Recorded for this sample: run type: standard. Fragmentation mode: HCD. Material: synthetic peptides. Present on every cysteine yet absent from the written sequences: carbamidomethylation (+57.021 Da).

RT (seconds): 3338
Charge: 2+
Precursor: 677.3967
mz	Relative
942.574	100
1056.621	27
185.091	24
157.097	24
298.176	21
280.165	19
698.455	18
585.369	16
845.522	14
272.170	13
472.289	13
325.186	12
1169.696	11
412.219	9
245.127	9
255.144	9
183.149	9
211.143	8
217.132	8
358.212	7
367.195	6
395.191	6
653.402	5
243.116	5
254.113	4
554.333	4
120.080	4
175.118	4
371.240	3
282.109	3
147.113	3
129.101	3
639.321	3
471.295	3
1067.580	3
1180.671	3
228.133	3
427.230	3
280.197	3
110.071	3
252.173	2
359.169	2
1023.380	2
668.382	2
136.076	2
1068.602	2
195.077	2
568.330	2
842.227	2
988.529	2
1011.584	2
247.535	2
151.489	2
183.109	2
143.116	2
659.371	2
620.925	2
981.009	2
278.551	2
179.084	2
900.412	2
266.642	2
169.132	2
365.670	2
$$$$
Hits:
#1 SPLNPFLLTVPR | 99%
Modified residues: none
Monoisotopic mass: 1352.7816 Da
Bond coverage: 10 of 11
Residues whose order the peaks leave open: S1-P2
Assigned peaks:
120.08,imm F
157.10,a2
175.12,y1
183.15,int. PL-CO
185.09,b2
211.14,int. PL
217.13,int. PF-CO
228.13,int. LN
245.13,int. PF
255.14,y2-NH3
272.17,y2
280.17,b3-H2O
298.18,b3
325.19,int. PLN
358.21,int. PFL
359.17,int. NPF
371.24,y3
395.19,b4-NH3
412.22,b4
471.30,int. PFLL
472.29,y4
585.37,y5
639.32,b6-NH3
668.38,p-H2O++
698.46,y6
845.52,y7
942.57,y8
1056.62,y9
1169.70,y10